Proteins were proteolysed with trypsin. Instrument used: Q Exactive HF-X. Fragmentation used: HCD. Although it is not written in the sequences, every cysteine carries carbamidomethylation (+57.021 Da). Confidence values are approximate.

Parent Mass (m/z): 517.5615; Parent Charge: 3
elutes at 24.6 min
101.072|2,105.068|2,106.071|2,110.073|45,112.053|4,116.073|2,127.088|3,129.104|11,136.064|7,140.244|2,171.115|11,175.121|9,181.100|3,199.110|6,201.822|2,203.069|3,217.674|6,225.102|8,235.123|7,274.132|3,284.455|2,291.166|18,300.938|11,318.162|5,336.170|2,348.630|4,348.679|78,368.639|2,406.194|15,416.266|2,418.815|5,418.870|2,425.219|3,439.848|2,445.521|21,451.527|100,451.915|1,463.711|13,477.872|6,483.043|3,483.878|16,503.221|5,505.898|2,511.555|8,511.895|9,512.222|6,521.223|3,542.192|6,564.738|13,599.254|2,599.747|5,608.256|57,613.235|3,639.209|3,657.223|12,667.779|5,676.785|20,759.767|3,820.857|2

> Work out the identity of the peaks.
  451.527 y11 3+
  348.679 y5 2+
  608.256 y10 2+
  110.073 Imm-H
  676.785 y11 2+
  291.166 y4 2+
  483.878 y12 3+
  406.194 y6 2+
  463.711 y7 2+
  564.738 y9 2+
  171.115 a2
  175.121 y1
  225.102 int. HS
  511.555 precursor-H2O 3+
  235.123 int. PH
  199.110 b2
  512.222 y8-H2O 2+
  318.162 b3-H2O
  667.779 y11-H2O 2+
  599.747 y10-NH3 2+
  425.219 y3
  181.100 b2-H2O
  203.069 int. SD
  521.223 y8 2+
  599.254 y10-H2O 2+
  336.170 b3

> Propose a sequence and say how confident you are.
1) TPHSSDDDDRSYR [0.99]